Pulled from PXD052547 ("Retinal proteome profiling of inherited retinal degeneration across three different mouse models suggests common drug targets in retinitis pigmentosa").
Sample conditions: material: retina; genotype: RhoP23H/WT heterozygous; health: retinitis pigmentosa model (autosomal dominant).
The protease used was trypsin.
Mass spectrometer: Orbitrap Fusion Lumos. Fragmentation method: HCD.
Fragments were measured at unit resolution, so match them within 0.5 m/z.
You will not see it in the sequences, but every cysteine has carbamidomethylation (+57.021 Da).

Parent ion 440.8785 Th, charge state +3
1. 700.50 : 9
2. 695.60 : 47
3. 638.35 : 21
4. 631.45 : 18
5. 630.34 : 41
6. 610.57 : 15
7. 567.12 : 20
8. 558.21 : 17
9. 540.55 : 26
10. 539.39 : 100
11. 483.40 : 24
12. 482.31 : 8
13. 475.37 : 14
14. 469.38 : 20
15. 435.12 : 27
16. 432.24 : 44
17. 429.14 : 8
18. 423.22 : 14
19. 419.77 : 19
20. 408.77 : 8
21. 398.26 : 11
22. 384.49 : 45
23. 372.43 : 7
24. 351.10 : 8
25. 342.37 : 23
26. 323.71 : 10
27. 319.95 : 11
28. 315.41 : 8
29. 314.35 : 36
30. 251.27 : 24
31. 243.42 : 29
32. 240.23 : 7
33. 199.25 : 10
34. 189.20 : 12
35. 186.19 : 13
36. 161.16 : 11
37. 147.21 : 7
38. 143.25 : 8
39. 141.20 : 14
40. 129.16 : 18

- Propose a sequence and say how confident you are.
  TSEDTSSGSPPKK
Match confidence: 0.98

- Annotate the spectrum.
  precursor-H2O+++ = 435.12; y4 = 469.38; y11++ = 567.12; y12++ = 610.57; b10++ = 475.37; b2 = 189.20; a2 = 161.16; y7 = 700.50; y7++ = 351.10; y1 = 147.21

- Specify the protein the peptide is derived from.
  Apoptosis inhibitor 5 (Api5, O35841), residues 456 to 468.

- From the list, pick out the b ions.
  b2 and b10.

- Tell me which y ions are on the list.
  y1, y4, y7, y11 and y12.